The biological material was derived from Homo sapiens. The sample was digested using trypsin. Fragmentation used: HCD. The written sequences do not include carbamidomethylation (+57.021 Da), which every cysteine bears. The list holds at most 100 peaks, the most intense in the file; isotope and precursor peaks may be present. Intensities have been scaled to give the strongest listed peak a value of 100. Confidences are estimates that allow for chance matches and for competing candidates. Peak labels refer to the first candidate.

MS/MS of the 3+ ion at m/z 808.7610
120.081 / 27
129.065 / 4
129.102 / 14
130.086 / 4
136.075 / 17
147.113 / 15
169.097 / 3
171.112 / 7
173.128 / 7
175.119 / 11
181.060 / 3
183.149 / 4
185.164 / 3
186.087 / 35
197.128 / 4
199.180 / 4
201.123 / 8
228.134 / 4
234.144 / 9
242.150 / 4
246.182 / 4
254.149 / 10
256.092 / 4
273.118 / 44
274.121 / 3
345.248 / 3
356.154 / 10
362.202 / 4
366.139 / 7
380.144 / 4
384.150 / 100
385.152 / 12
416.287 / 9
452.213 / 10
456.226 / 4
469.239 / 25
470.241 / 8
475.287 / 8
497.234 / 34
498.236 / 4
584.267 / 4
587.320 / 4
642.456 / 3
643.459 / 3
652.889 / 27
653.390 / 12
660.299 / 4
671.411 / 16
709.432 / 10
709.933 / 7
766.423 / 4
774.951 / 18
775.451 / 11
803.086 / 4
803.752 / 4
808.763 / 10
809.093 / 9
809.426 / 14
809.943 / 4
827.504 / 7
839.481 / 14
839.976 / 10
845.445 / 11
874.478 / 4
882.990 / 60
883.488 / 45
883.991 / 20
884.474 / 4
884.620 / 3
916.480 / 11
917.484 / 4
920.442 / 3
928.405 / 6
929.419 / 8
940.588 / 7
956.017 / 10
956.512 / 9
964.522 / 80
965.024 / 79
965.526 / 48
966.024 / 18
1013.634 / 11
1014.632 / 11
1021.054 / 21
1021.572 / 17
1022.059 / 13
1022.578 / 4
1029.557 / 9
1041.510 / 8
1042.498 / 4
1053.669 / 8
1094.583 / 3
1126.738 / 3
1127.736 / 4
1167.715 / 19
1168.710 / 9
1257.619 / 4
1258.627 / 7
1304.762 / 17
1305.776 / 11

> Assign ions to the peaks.
* 147.113 = y1
* 234.144 = y2
* 362.202 = y3
* 475.287 = y4
* 671.411 = y6
* 827.504 = y7
* 940.588 = y8
* 1053.669 = y9
* 1167.715 = y10
* 1304.762 = y11
* 652.889 = y11 2+
* 709.432 = y12 2+
* 774.951 = y13 2+
* 839.481 = y14 2+
* 882.990 = y15 2+
* 964.522 = y16 2+
* 1021.054 = y17 2+
* 256.092 = b3
* 384.150 = b4
* 497.234 = b5
* 660.299 = b6
* 129.102 = y1-H2O
* 130.086 = y1-NH3
* 874.478 = y15-NH3 2+
* 956.017 = y16-NH3 2+
* 181.060 = b2-H2O
* 366.139 = b4-H2O
* 356.154 = a4
* 469.239 = a5
* 803.086 = precursor-NH3 3+
* 808.763 = precursor 3+
* 186.087 = internal-GQ
* 197.128 = internal-PV
* 228.134 = internal-NL
* 242.150 = internal-QI
* 273.118 = internal-SGQ
* 380.144 = internal-YSE
* 136.075 = Imm-Y
* 274.121 = internal-SGQ isotope
* 385.152 = b4 isotope
* 470.241 = a5 isotope
* 498.236 = b5 isotope
* 653.390 = y11 2+ isotope
* 709.933 = y12 2+ isotope
* 775.451 = y13 2+ isotope
* 809.093 = precursor 3+ isotope
* 809.426 = precursor 3+ 2nd isotope
* 839.976 = y14 2+ isotope
* 883.488 = y15 2+ isotope
* 883.991 = y15 2+ 2nd isotope
* 956.512 = y16-NH3 2+ isotope
* 965.024 = y16 2+ isotope
* 965.526 = y16 2+ 2nd isotope
* 966.024 = y16 2+ 3rd isotope
* 1168.710 = y10 isotope
* 1305.776 = y11 isotope

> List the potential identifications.
[Gln->pyro-Glu]-QSGQIYSEMIHNLLRPVLQSK
Reliability: 99%
Alternative assignments: nothing close

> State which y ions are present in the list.
y1, y2, y3, y4, y6, y7, y8, y9, y10, y11, y12, y13, y14, y15, y16 and y17.

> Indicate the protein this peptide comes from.
Protein FAM135A (FAM135A, Q9P2D6), residues 1446 to 1466.